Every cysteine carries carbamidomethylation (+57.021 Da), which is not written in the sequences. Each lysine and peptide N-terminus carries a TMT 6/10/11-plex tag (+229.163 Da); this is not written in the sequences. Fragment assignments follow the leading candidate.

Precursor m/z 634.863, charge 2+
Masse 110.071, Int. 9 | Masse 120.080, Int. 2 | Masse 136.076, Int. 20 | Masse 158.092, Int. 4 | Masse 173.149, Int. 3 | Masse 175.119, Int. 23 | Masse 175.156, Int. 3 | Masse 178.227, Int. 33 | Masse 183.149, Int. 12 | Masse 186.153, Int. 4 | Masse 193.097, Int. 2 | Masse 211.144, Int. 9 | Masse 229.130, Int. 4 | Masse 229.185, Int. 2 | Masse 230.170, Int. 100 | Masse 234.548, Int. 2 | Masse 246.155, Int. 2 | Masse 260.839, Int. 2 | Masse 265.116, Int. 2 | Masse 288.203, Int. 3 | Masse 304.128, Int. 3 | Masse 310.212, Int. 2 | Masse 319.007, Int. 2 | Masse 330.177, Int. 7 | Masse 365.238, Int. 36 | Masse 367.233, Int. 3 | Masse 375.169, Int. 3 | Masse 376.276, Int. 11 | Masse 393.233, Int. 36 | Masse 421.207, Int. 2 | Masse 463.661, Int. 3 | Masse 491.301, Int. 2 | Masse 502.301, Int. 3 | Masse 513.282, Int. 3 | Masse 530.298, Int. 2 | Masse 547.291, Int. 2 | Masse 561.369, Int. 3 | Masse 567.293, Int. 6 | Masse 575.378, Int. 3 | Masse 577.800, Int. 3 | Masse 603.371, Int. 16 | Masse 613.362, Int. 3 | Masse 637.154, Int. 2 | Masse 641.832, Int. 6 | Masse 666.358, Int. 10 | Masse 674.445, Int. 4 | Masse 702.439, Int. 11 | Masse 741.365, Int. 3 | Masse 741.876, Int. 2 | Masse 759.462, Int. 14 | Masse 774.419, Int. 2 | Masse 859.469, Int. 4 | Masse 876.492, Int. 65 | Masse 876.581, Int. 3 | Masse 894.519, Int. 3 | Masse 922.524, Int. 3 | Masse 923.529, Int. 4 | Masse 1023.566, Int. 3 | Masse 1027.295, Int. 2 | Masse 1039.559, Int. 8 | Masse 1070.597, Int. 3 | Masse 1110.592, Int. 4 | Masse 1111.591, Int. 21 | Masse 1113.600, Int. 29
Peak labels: 175.119 (y1 +R); 246.155 (y2 +A); 567.293 (y5 +GYT); 666.358 (y6 +V); 876.492 (y8 +PI); 393.233 (b1 +Y); 603.371 (b3 +PI); 702.439 (b4 +V); 759.462 (b5 +G); 922.524 (b6 +Y); 1023.566 (b7 +T); 158.092 (y1-17); 229.130 (y2-17); 330.177 (y3-17); 859.469 (y8-17); 365.238 (a1); 575.378 (a3); 674.445 (a4); 183.149 (internal PI-28); 211.144 (internal PI); 265.116 (internal YT); 310.212 (internal PIV); 367.233 (internal PIVG); 421.207 (internal VGYT); 530.298 (internal PIVGY); 136.076 (Y immonium); 230.170 (whole tag)
Peptide call: YPIVGYTAR
Probability: 0.99
Mods: only the fixed ones | Theoretical neutral mass: 1267.7128 Da | Backbone bonds with an ion: 7 of 8 | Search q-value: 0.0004 | Source protein: Neudesin (Nenf, Q6IUR5) | Location: 136-144 | Order taken from the database: P2-I3

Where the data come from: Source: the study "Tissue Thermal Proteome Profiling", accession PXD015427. The sample derives from Rattus norvegicus. Thermal proteome profiling is applied to tissues from animals dosed with the histone deacetylase inhibitor panobinostat, and to whole blood, to map proteome-wide thermal stability and organ-specific target and off-target engagement. Samples heated across a temperature range are multiplexed with TMT10 labels, so each run holds several temperature points. The enzyme used for digestion was trypsin. Instrument: Q Exactive, HCD.